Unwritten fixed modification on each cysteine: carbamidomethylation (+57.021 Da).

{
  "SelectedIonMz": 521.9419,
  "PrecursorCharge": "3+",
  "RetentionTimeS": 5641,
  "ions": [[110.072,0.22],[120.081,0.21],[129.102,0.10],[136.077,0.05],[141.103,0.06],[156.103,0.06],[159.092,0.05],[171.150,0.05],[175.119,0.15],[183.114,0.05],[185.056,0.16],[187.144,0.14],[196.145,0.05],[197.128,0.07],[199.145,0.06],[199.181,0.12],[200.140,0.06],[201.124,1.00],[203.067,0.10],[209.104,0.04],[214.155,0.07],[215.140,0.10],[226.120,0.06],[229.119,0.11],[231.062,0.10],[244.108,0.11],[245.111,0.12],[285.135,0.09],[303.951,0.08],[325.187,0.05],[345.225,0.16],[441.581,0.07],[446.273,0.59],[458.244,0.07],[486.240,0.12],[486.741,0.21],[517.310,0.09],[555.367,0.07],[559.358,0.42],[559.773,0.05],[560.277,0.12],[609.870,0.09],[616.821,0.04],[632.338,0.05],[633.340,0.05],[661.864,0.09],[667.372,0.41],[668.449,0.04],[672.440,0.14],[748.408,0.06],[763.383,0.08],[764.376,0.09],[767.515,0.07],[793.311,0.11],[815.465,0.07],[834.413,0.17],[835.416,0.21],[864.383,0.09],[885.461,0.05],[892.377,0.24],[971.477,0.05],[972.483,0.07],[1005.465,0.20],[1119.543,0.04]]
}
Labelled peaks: 175.119 y1, 345.225 y3, 446.273 y4, 559.358 y5, 672.440 y6, 609.870 y11^2, 231.062 b2, 793.311 b7, 892.377 b8, 1005.465 b9, 559.773 b10^2, 203.067 a2, 864.383 a8, 120.081 imm(F)
Proposed sequence: DDN(deam)GRFSVLITGLR (0.98)
Mods: deamidation on N3; Molecular formula: C67H110N20O23; Monoisotopic mass: 1562.8053 Da; Bond coverage: 8 of 13; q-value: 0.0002; Source protein: Polymeric immunoglobulin receptor (Pigr, O70570); Location: 302-315; Observed mass: 1562.804 Da

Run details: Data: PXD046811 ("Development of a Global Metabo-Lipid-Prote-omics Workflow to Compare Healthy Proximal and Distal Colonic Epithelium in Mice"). Biological source: Mus musculus. Sample details: genotype: wild type; health: healthy. Enzyme used for proteolysis: trypsin. Instrument = Q Exactive HF-X; fragmentation = HCD.